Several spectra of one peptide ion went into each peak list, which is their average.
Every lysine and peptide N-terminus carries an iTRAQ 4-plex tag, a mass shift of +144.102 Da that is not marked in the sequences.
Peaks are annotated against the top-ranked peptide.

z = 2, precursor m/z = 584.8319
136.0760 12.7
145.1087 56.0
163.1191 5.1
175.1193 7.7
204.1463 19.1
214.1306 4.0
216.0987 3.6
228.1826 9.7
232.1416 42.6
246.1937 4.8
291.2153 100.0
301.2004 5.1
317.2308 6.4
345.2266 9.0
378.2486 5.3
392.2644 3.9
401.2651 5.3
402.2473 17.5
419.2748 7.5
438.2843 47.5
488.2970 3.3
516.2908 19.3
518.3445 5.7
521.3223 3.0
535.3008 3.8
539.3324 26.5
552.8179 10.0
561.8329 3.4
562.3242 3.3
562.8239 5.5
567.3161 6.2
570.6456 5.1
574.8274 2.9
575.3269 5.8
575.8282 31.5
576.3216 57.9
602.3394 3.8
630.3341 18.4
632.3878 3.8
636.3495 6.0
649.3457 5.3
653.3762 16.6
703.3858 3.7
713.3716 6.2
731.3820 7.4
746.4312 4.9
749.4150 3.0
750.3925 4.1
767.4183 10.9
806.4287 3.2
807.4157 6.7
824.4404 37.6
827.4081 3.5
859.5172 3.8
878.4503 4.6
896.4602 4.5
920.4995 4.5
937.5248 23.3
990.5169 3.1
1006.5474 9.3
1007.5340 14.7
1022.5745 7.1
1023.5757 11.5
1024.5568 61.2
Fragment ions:
* 291.22 = y1
* 438.28 = y2
* 539.33 = y3
* 653.38 = y4
* 767.42 = y5
* 824.44 = y6
* 937.52 = y7
* 232.14 = b1
* 345.23 = b2
* 402.25 = b3
* 516.29 = b4
* 630.33 = b5
* 731.38 = b6
* 878.45 = b7
* 521.32 = y3-H2O
* 636.35 = y4-NH3
* 749.42 = y5-H2O
* 750.39 = y5-NH3
* 806.43 = y6-H2O
* 807.42 = y6-NH3
* 920.50 = y7-NH3
* 713.37 = b6-H2O
* 204.15 = a1
* 317.23 = a2
* 488.30 = a4
* 602.34 = a5
* 703.39 = a6
* 575.83 = p-H2O(2+)
* 576.32 = p-NH3(2+)
* 216.10 = internal-NT
* 145.11 = cleaved tag
Proposed sequence: SLGNNTFK (confident)
Modified residues: only the fixed ones
Chemical formula: C46[13C]6H85N13[15N]2O15
Matched intensity: 70%
Bonds covered: 7 of 7

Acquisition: In terms of species, the sample is from Plasmodium falciparum. Frag. method: HCD.